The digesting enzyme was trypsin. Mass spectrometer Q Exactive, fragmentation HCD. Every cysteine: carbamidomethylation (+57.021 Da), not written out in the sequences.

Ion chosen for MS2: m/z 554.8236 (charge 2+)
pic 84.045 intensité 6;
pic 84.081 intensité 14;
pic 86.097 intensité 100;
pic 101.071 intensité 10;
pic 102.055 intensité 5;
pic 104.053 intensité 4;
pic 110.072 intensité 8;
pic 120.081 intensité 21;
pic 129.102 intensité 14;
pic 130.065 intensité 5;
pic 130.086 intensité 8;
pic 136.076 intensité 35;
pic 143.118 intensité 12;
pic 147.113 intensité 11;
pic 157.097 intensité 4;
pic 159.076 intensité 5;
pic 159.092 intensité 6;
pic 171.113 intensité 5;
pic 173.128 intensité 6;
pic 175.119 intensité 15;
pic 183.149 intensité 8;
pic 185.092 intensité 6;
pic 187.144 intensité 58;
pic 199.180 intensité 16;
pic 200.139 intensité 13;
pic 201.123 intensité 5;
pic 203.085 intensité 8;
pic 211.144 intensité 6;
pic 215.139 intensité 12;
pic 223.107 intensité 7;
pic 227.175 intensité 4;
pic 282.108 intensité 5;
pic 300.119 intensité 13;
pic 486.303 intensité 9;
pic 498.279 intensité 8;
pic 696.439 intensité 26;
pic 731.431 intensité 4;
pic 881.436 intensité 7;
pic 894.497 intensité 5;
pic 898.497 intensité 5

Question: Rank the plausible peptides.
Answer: LPSDPIPTLR
How sure: 0.99
Other contenders: none close

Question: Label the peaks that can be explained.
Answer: 86.097 imm L/I; 175.119 y1; 183.149 a2; 211.144 b2; 282.108 int PSD-H2O; 300.119 int PSD; 486.303 y4; 498.279 y9++; 696.439 y6; 898.497 y8

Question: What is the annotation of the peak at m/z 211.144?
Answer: m/z 211.144 is assigned as b2, that is, the first 2 residues (LP), charge 1+.

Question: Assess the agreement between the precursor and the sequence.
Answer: Calc. m/z 554.8217, error +3.5 ppm.

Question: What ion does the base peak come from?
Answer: m/z 86.097 is imm L/I: the immonium ion of leucine or isoleucine.